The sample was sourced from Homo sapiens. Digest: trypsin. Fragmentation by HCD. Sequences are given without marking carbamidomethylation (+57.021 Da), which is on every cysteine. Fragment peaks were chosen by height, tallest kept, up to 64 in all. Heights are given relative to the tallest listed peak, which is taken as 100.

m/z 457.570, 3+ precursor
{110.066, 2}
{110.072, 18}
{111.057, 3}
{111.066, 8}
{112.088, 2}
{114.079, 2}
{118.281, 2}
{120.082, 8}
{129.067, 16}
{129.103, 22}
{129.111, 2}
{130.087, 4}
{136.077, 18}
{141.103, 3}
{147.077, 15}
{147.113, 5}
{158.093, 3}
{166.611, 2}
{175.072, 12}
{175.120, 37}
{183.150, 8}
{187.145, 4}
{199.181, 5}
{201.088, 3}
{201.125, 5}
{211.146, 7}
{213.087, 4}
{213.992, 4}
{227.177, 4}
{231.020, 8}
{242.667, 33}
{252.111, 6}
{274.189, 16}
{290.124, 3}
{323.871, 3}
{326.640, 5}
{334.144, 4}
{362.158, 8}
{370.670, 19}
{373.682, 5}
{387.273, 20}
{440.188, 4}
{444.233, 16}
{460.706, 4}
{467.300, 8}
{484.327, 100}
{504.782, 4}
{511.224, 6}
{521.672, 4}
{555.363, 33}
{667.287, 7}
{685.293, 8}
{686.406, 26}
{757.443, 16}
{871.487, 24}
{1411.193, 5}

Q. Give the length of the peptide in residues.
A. It contains 13 residues.

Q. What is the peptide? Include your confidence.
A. SSSTHNAMAPLVR
Chance of being right: 99%

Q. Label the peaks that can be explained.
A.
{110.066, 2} none
{110.072, 18} H immonium
{111.057, 3} none
{111.066, 8} none
{112.088, 2} R-NH3 immonium
{114.079, 2} none
{118.281, 2} none
{120.082, 8} none
{129.067, 16} none
{129.103, 22} none
{129.111, 2} none
{130.087, 4} none
{136.077, 18} none
{141.103, 3} none
{147.077, 15} a2
{147.113, 5} none
{158.093, 3} y1-NH3
{166.611, 2} none
{175.072, 12} b2
{175.120, 37} y1
{183.150, 8} internal-PL-CO
{187.145, 4} none
{199.181, 5} none
{201.088, 3} none
{201.125, 5} none
{211.146, 7} internal-PL
{213.087, 4} none
{213.992, 4} none
{227.177, 4} none
{231.020, 8} none
{242.667, 33} y4 2+
{252.111, 6} internal-HN
{274.189, 16} y2
{290.124, 3} none
{323.871, 3} none
{326.640, 5} none
{334.144, 4} b7-H2O 2+
{362.158, 8} none
{370.670, 19} none
{373.682, 5} none
{387.273, 20} y3
{440.188, 4} internal-STHN
{444.233, 16} none
{460.706, 4} none
{467.300, 8} y4-NH3
{484.327, 100} y4
{504.782, 4} none
{511.224, 6} none
{521.672, 4} none
{555.363, 33} y5
{667.287, 7} b7-H2O
{685.293, 8} b7
{686.406, 26} y6
{757.443, 16} y7
{871.487, 24} y8
{1411.193, 5} none